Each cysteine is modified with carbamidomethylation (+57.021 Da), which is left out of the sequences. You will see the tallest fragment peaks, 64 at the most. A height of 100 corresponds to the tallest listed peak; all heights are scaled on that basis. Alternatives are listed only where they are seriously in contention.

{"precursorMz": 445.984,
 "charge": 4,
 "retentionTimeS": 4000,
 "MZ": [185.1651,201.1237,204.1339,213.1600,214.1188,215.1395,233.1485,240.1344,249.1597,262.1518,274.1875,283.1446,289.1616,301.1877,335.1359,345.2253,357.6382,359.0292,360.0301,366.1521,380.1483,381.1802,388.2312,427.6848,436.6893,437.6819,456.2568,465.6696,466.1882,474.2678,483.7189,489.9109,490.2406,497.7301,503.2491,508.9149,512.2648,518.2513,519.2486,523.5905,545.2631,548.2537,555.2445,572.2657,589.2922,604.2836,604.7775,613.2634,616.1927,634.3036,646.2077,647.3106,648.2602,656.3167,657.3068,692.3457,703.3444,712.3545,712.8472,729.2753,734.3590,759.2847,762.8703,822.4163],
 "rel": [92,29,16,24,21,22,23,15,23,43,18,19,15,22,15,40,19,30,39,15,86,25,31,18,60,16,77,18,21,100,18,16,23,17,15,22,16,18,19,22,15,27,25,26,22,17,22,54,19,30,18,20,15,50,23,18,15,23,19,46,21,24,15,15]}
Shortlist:
1. IVTGVTASQALLDEAVR plus a calcium ion in place of two protons (+37.947 Da), site not determined | 0.40
Peak annotations:
| m/z | ion |
|---|---|
| 185.1651 | a2 |
| 213.1600 | b2 |
| 274.1875 | y2 |
| 345.2253 | y3 |
| 380.1483 | internal LLD(ca) |
| 456.2568 | y4-18 |
| 474.2678 | y4 |
| 647.3106 | y12-18^2 |
| 656.3167 | y12^2 |
| 734.3590 | y14^2 |

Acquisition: Recorded for this sample: organism: Escherichia coli prey with Bdellovibrio bacteriovorus predator; strain: B. bacteriovorus HD100 Δbd0875 on E. coli S17-1; material: empty bdelloplasts enriched by Percoll gradient; genotype: predator deletion of bd0875 (MIDAS adhesin). Digestion of the proteins employed trypsin. Instrument used: Q Exactive. Fragmentation used: HCD.